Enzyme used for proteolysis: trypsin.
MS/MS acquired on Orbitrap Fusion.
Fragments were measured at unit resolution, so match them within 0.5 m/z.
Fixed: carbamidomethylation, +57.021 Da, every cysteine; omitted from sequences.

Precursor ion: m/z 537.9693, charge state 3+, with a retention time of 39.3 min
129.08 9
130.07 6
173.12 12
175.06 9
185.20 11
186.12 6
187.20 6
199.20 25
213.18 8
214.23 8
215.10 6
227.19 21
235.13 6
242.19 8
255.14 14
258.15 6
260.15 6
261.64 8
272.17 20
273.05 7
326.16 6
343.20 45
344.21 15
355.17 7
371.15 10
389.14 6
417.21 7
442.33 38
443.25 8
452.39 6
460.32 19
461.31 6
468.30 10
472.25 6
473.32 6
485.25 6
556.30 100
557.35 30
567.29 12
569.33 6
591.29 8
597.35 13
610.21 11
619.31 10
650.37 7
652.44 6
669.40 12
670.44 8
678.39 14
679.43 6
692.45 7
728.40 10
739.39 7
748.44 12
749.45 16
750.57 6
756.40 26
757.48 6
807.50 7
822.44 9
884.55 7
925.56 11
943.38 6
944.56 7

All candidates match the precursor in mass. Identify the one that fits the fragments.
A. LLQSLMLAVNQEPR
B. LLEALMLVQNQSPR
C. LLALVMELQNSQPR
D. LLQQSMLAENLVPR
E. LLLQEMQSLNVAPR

LLLQEMQSLNVAPR, choice E. Matched b and y fragment ions: 6 for A, 4 for B, 4 for C, 8 for D and 14 for E.

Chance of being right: 99%
Ion assignments: 175.06 y1+, 272.17 y2+, 343.20 y3+, 442.33 y4+, 556.30 y5+, 669.40 y6+, 756.40 y7+, 884.55 y8+, 227.19 b2+, 468.30 b4+, 597.35 b5+, 728.40 b6+, 943.38 b8+, 472.25 b8++, 255.14 y2-NH3+, 326.16 y3-NH3+, 652.44 y6-NH3+, 739.39 y7-NH3+, 199.20 a2+, 569.33 a5+, 443.25 y4+ isotope, 557.35 y5+ isotope, 757.48 y7+ isotope